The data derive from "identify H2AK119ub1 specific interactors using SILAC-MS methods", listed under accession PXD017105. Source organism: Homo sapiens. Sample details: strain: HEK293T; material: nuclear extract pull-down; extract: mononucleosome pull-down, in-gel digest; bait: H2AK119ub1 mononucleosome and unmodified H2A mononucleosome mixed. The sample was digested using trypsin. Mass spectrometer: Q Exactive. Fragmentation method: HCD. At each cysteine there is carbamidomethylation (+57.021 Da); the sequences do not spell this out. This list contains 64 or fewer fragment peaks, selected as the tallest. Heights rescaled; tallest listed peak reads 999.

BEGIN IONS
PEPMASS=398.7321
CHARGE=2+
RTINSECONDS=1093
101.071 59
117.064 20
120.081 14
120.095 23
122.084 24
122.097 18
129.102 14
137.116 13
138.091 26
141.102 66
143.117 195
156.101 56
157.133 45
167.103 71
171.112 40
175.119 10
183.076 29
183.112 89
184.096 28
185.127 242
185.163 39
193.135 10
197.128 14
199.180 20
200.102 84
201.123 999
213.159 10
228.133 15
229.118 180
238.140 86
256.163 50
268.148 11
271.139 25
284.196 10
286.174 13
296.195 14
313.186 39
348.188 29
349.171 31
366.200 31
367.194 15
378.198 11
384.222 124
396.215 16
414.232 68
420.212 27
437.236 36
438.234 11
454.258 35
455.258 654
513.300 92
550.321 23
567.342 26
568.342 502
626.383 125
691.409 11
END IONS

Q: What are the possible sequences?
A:
1. DLIAQAR(+10.01) (0.99)

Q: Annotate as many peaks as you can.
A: y1 +R(+10.01) at 185.127; y2 +A at 256.163; y3 +Q at 384.222; y4 +A at 455.258; y4^2+ at 228.133; y5 +I at 568.342; b2 +DL at 229.118; y3-NH3 at 367.194; y4-NH3 at 438.234; a2 at 201.123; internal-AQ at 200.102; internal-AQA at 271.139; internal-IAQ at 313.186; imm(Q) at 101.071

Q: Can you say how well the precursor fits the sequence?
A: m/z calculated: 398.7312. Resulting error: +2.3 ppm.